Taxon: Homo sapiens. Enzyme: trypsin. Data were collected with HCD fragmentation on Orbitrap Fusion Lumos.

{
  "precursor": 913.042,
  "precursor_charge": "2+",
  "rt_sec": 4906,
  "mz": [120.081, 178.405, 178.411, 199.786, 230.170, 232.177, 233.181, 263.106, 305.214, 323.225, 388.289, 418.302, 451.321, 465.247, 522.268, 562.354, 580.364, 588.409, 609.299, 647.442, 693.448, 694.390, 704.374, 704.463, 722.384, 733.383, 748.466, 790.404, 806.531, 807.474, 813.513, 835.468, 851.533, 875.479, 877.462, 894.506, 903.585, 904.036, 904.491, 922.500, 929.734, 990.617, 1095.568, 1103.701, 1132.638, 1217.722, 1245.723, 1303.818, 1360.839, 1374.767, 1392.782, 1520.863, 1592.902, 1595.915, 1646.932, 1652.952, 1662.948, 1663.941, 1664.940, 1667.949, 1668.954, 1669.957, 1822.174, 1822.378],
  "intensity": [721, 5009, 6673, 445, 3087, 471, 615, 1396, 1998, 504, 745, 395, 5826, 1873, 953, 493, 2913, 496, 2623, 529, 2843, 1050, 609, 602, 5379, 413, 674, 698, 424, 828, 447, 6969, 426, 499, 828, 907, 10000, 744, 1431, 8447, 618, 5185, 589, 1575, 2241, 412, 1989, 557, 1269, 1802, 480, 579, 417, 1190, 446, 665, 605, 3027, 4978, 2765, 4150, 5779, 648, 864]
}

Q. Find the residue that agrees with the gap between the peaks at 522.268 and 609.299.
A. Subtraction gives 87.031, which matches the residue mass of serine (S) (87.032).

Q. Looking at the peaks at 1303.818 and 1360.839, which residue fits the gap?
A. Gap of 57.021 observed, consistent with residue mass 57.021 for glycine (G).

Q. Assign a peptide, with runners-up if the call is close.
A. [TMTpro]-C[Carbamidomethyl]GSLLSPLLEK[TMTpro]
Chance of being right: 99%

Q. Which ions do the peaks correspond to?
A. tag ion (305.214), y1 (451.321), b1 (465.247), b2 (522.268), y2-H2O (562.354), y2 (580.364), b3 (609.299), y3 (693.448), a4 (694.390), b4-H2O (704.374), b4 (722.384), y4 (806.531), a5 (807.474), b5 (835.468), a6 (894.506), y5 (903.585), parent-H2O(2+) (904.036), b6-H2O (904.491), b6 (922.500), y6 (990.617), y7 (1103.701), b8 (1132.638), a9 (1217.722), b9 (1245.723), y9 (1303.818), y10 (1360.839), b10 (1374.767)

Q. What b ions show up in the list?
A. b1, b2, b3, b4, b5, b6, b8, b9 and b10.